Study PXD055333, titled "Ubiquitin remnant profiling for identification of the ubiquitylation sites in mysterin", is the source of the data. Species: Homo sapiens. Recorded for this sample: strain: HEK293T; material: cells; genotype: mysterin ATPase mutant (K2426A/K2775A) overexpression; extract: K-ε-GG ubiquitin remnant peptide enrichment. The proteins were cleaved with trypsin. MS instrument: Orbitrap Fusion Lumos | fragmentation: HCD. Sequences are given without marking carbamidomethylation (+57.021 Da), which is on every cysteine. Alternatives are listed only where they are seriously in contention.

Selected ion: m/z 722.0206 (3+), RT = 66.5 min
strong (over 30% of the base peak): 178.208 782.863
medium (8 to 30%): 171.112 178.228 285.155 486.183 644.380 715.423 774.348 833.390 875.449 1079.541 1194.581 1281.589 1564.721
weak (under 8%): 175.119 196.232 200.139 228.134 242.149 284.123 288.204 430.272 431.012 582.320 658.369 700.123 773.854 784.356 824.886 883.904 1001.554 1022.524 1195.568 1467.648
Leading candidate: GLNLTTPGESDGFCANK[+114.0429]LR
Chance of being right: 99%
PTMs: a diglycine remnant of ubiquitin on K17 | Molecular formula: C90H146N28O32S | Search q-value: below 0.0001 | Residues the ladder does not order: G1-L2, G8-E9, N16-K17
What each peak is: 782.86 is y13²⁺, 285.16 is b3, 833.39 is y14²⁺, 875.45 is y6, 1079.54 is y8, 1281.59 is y10, 1564.72 is y13, 715.42 is y5, 1194.58 is y9, 171.11 is b2, 644.38 is y4, 774.35 is y13-NH3²⁺, 486.18 is int. PGESD, 1467.65 is y12, 284.12 is int. PGE, 200.14 is int. LN-CO, 228.13 is int. LN, 773.85 is y13-H2O²⁺, 1022.52 is y7, 883.90 is y15²⁺, 582.32 is b6-H2O, 288.20 is y2, 175.12 is y1, 824.89 is y14-NH3²⁺